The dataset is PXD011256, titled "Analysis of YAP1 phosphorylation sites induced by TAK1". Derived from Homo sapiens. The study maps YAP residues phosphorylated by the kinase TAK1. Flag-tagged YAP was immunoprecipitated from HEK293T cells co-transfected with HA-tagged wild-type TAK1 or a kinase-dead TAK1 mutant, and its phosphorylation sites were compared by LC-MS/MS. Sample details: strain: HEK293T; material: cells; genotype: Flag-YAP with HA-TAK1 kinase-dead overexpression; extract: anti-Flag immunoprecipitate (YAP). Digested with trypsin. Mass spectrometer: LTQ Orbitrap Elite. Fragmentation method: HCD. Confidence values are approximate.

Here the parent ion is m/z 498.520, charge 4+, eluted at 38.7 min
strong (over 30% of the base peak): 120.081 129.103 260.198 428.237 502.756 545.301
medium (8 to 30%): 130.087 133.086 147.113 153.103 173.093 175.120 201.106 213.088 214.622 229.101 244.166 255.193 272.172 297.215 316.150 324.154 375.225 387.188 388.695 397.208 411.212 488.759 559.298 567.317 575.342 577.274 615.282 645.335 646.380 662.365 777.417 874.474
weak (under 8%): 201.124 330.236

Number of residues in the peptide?
18 residues long.

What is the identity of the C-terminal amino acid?
Lysine, symbol K.

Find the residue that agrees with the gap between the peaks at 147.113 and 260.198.
Measured gap 113.085 versus residue mass 113.084: a match to leucine or isoleucine (L/I).

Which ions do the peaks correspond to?
147.113 = y1, 260.198 = y2, 375.225 = y3, 575.342 = y5, 646.380 = y6, 777.417 = y7, 874.474 = y8, 428.237 = b3, 214.622 = b3++, 397.208 = b7++, 502.756 = b9++, 559.298 = b10++, 129.103 = y1-H2O, 130.087 = y1-NH3, 411.212 = b3-NH3, 388.695 = b7-NH3++, 173.093 = internal-AT, 201.106 = internal-PM-CO, 201.124 = internal-TV, 213.088 = internal-DP, 229.101 = internal-PM, 316.150 = internal-TVD, 387.188 = internal-ATVD, 577.274 = internal-PPNGPN, 615.282 = internal-PMATVD

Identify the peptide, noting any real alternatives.
RRDPPNGPNLPMATVDIK
Certainty: 0.99

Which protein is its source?
Actin nucleation-promoting factor WASL (WASL, O00401), residues 148 to 165.

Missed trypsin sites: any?
2 altogether: after R1 and R2.

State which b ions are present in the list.
b3, b7, b9 and b10.